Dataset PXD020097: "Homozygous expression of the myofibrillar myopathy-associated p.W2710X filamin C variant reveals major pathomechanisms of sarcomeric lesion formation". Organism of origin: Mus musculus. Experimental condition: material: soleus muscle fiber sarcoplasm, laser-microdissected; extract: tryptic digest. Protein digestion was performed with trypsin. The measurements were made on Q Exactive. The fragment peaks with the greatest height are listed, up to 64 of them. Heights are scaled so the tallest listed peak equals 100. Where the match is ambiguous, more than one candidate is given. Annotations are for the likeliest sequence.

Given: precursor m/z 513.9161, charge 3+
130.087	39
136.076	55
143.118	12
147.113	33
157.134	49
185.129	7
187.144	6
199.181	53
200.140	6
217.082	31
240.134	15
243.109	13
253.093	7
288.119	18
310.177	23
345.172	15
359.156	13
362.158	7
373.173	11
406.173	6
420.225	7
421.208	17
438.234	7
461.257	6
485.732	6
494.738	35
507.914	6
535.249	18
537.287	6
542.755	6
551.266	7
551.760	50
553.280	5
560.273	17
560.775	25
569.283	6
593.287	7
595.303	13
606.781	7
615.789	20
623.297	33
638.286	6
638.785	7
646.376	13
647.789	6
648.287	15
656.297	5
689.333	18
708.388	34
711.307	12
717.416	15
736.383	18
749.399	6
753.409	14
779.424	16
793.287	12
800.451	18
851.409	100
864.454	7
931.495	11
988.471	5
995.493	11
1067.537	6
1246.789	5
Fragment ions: b(8) at 851.409, imm(Y) at 136.076, a(2) at 199.181, b(10)++ at 551.760, y(1)-NH3 at 130.087, b(9)++ at 494.738, a(7) at 708.388, b(6) at 623.297, y(1) at 147.113, y(2) at 310.177, b(11)++ at 615.789, b(7) at 736.383, y(5) at 689.333, y(4)-NH3 at 535.249, y(3)-NH3 at 421.208, y(5)++ at 345.172, y(11)-H2O++ at 648.287, internal NQ at 243.109, a(6) at 595.303, b(11)-H2O++ at 606.781, y(3)-H2O at 420.225, y(3) at 438.234, internal DH at 253.093, internal NQY at 406.173, b(10)-H2O++ at 542.755, parent-H2O+++ at 507.914, b(9)-H2O++ at 485.732, b(9) at 988.471
Proposed peptide: LLGSLDIDHNQYK, carrying an aluminium ion in place of three protons (+23.958 Da) at an undetermined site, 90%